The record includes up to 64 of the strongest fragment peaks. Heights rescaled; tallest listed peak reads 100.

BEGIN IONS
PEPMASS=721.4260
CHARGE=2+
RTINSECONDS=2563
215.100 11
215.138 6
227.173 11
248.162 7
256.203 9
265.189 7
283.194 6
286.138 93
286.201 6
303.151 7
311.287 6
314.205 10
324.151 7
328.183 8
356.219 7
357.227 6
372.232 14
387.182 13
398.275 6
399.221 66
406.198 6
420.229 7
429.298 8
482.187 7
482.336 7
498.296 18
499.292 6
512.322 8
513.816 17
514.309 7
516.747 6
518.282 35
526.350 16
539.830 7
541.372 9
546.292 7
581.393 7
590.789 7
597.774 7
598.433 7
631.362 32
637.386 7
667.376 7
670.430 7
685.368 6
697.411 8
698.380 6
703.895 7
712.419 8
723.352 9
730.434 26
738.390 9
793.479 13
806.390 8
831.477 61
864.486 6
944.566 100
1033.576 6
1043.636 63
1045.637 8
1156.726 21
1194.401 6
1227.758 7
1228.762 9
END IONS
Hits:
- DVALVLTVLLEEK - confident
Mods: none
Molecular formula: C66H116N14O21
Matched intensity: 66%
Cleavages seen: 8 of 12
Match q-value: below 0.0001
Source protein: Torsin-1A-interacting protein 1 (Tor1aip1, Q921T2)
Protein positions: 517-529
Protein's organism: Mus musculus
Measured neutral mass: 1440.837 Da
Order taken from the database: D1-V2, L10-K13
Matched peaks:
215.100: b2
215.138: internal LT
227.173: internal LL
286.138: b3
314.205: internal VLT
356.219: internal LLE
387.182: y3-H2O
399.221: b4
498.296: b5
513.816: y9-NH3++
518.282: y4
631.362: y5
712.419: b7
730.434: y6
793.479: b8-H2O
831.477: y7
944.566: y8
1043.636: y9
1156.726: y10
1227.758: y11
1228.762: y11 isotope

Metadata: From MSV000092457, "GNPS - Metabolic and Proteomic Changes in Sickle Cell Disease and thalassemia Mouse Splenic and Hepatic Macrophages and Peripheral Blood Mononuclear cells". The sample was taken from Mus musculus. Sample details: material: spleen macrophages; health: beta-thalassemia; genotype: Hbbth3/+ (heterozygous beta1/beta2 globin deletion). The protease here was trypsin. Instrument: timsTOF Pro 2.